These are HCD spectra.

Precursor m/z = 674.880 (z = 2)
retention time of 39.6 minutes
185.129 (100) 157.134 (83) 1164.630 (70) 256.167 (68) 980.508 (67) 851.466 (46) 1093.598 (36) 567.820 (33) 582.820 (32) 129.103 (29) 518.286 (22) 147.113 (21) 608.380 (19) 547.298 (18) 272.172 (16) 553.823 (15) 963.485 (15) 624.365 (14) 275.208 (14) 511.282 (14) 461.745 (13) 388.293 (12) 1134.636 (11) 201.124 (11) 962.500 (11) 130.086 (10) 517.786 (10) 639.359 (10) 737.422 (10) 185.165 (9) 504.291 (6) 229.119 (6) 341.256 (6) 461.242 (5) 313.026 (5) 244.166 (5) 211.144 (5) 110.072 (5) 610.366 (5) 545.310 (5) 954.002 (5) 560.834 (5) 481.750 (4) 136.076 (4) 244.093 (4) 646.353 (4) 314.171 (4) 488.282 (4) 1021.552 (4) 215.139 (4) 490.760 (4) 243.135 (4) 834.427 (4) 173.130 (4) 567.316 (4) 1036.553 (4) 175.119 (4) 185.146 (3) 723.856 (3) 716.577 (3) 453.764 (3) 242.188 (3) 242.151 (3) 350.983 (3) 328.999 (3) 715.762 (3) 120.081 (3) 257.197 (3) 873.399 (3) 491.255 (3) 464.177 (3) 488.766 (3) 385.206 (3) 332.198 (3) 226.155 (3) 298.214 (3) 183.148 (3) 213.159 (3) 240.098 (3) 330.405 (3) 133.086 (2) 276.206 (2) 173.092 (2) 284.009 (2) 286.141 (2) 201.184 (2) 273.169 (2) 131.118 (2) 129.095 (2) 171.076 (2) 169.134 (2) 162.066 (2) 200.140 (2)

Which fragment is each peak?
y1 +K: 147.113
y2 +K: 275.208
y3 +I: 388.293
y5 +GY: 608.380
y6 +E: 737.422
y7 +N: 851.466
y8 +E: 980.508
y8(2+): 490.760
y9 +L: 1093.598
y9(2+): 547.298
y10 +A: 1164.630
y10(2+): 582.820
y11(2+) +L: 639.359
b2 +AL: 185.129
b3 +A: 256.167
y1-H2O: 129.103
y1-NH3: 130.086
y2-H2O: 257.197
y8-H2O: 962.500
y8-NH3: 963.485
y8-H2O(2+): 481.750
a2: 157.134
internal LE-CO: 215.139
internal IK: 242.188
internal LE: 243.135
internal EN: 244.093
internal LAL: 298.214
internal ALE: 314.171
internal NEGY: 464.177
Imm-Y: 136.076

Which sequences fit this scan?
{"ALALENEGYIKK": "secure, 99%"}